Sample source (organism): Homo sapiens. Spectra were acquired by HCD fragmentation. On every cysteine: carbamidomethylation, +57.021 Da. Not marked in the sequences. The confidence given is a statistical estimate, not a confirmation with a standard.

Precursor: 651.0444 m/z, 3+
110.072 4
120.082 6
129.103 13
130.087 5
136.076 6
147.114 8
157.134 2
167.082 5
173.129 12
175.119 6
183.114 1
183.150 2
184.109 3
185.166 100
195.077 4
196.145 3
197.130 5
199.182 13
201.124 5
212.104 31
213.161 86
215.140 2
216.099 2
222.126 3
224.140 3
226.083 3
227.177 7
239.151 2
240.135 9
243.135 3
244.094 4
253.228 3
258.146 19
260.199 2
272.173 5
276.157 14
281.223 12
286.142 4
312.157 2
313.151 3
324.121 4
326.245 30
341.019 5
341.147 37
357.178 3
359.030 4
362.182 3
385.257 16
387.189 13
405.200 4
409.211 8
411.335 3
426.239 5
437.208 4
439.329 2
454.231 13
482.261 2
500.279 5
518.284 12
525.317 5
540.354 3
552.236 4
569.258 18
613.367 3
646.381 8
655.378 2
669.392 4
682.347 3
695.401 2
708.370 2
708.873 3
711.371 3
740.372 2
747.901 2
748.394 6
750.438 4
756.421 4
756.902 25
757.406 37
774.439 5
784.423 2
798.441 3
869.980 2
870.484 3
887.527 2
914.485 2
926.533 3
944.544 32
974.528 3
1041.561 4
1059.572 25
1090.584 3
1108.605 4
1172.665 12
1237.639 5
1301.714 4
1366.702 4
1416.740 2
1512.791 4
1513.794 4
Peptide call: IVLLPNEIDGLQKLEEK
Confidence: confident, 99%
Chemical formula: C88H151N21O28
Calculated mass: 1950.1037 Da
Error: +3.9 ppm
Precursor neutral mass: 1950.111 Da
Order taken from the database: I1-V2, N6-E7
Peaks accounted for: 147.11 (y1+) | 276.16 (y2+) | 405.20 (y3+) | 518.28 (y4+) | 646.38 (y5+) | 774.44 (y6+) | 887.53 (y7+) | 944.54 (y8+) | 1059.57 (y9+) | 1172.67 (y10+) | 708.37 (y12++) | 1512.79 (y13+) | 756.90 (y13++) | 869.98 (y15++) | 213.16 (b2+) | 326.25 (b3+) | 439.33 (b4+) | 129.10 (y1-H2O+) | 130.09 (y1-NH3+) | 258.15 (y2-H2O+) | 387.19 (y3-H2O+) | 500.28 (y4-H2O+) | 756.42 (y6-H2O+) | 757.41 (y6-NH3+) | 926.53 (y8-H2O+) | 1041.56 (y9-H2O+) | 747.90 (y13-H2O++) | 748.39 (y13-NH3++) | 185.17 (a2+) | 411.34 (a4+) | 184.11 (int(PN-CO)) | 199.18 (int(LL-CO)) | 212.10 (int(PN)) | 215.14 (int(EI-CO)) | 216.10 (int(NE-CO)) | 226.08 (int(NE-H2O)) | 227.18 (int(LL)) | 243.14 (int(EI)) | 244.09 (int(NE)) | 286.14 (int(IDG)) | 341.15 (int(PNE)) | 357.18 (int(NEI)) | 454.23 (int(LPNE)) | 569.26 (int(PNEID)) | 870.48 (y15++ 13C) | 1513.79 (y13+ 13C)